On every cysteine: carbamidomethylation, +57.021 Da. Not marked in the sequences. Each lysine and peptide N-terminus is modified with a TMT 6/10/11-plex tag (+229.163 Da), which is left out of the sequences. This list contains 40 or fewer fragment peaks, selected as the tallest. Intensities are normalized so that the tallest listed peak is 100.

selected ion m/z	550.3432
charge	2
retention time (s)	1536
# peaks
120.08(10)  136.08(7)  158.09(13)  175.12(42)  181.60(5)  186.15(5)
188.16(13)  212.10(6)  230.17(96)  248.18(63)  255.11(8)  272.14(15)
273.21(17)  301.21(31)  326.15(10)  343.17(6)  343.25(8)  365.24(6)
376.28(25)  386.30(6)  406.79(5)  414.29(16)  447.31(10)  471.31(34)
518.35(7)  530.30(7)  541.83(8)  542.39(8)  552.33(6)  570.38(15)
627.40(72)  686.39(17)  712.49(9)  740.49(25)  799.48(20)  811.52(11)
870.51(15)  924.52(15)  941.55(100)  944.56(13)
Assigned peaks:
- 158.09: y1-NH3
- 175.12: y1
- 230.17: cleaved tag
- 272.14: y2-NH3
- 273.21: a1
- 301.21: b1
- 343.17: y3-NH3
- 386.30: a2
- 414.29: b2
- 471.31: b3
- 530.30: y5
- 541.83: precursor-NH3 2+
- 542.39: a4
- 570.38: b4
- 627.40: b5
- 686.39: y7
- 712.49: a6
- 740.49: b6
- 799.48: y8
- 811.52: b7
Best hit: ALGVGLANR (confident)
Modified residues: only the fixed ones; Molecular formula: C45[13C]4H87N14[15N]O13; Error: +0.6 ppm; Backbone bonds with an ion: 8 of 8; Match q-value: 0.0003; From protein: Myelin P2 protein (Pmp2, D3ZFG5); Residues the ladder does not order: none

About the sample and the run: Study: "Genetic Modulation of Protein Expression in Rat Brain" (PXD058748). The sample comes from Rattus norvegicus. Proteolysis was carried out with trypsin. The measurements used Orbitrap Fusion as the mass spectrometer and HCD for fragmentation.